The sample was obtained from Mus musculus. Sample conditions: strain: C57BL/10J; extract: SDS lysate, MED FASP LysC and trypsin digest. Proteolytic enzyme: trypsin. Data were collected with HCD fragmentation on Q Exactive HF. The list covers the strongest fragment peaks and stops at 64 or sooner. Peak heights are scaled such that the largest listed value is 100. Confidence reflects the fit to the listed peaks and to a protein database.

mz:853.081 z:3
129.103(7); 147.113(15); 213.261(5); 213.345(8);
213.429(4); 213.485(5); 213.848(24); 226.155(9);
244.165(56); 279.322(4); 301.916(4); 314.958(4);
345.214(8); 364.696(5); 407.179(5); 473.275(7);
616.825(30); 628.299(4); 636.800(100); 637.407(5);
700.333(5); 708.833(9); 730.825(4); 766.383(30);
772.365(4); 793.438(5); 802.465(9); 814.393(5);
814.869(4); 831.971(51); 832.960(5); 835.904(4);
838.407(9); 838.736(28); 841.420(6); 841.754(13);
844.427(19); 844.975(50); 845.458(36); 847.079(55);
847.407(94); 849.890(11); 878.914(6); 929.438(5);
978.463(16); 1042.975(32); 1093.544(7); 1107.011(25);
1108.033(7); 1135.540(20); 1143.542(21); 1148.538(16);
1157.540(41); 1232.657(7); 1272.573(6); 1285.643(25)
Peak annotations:
129.103 → y1-18
147.113 → y1
226.155 → y2-18
244.165 → y2
345.214 → y3
364.696 → b6(2+)
473.275 → y4
628.299 → b11-17(2+)
636.800 → b11(2+)
708.833 → b13(2+)
847.079 → prec-18(3+)
847.407 → prec-17(3+)
849.890 → b16(2+)
978.463 → b19(2+)
1042.975 → b20(2+)
1107.011 → b21(2+)
1148.538 → b22-18(2+)
1157.540 → b22(2+)
1285.643 → y13
Match: RANRTEENVSDGSPNAGTVEQTPK (fairly confident, 90%)
PTMs: none | Explained intensity: 53% | Bonds covered: 9 of 23 | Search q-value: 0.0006 | Protein: Cyclin-dependent kinase inhibitor 1B (Cdkn1b, P46414) | Position in protein: 166-189